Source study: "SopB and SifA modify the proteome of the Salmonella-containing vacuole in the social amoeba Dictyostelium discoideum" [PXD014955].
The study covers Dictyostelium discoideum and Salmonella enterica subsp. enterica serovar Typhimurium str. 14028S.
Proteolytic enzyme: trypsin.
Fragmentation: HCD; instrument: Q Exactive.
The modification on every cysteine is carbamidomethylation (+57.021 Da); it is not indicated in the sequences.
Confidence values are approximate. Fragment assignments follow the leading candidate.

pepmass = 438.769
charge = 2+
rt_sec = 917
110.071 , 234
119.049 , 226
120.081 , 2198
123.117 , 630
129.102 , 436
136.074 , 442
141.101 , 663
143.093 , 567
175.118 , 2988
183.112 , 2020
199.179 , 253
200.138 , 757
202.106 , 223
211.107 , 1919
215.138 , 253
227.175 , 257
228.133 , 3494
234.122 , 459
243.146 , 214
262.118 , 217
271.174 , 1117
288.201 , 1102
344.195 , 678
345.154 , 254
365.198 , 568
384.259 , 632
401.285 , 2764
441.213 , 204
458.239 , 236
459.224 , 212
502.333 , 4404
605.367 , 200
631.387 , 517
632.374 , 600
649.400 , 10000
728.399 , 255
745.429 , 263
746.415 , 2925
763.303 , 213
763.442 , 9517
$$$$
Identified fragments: 175.118 y1 +R, 288.201 y2 +L, 401.285 y3 +L, 502.333 y4 +T, 649.400 y5 +F, 763.442 y6 +N, 228.133 b2 +IN, 271.174 y2-NH3, 384.259 y3-NH3, 631.387 y5-H2O, 632.374 y5-NH3, 745.429 y6-H2O, 746.415 y6-NH3, 211.107 b2-NH3, 458.239 b4-H2O, 459.224 b4-NH3, 200.138 a2, 199.179 LL-CO internal, 215.138 TL internal, 227.175 LL internal, 234.122 NF-CO internal, 262.118 NF internal, 120.081 imm F
Call: INFTLLR - high
Mods: none; Molecular formula: C41H69N11O10; Intensity explained: 85%; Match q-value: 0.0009; Source protein: Uncharacterized protein (DDB_G0272550, Q559I6); Protein's organism: Dictyostelium discoideum; Precursor neutral mass: 875.523 Da; Stretches of unproven order: none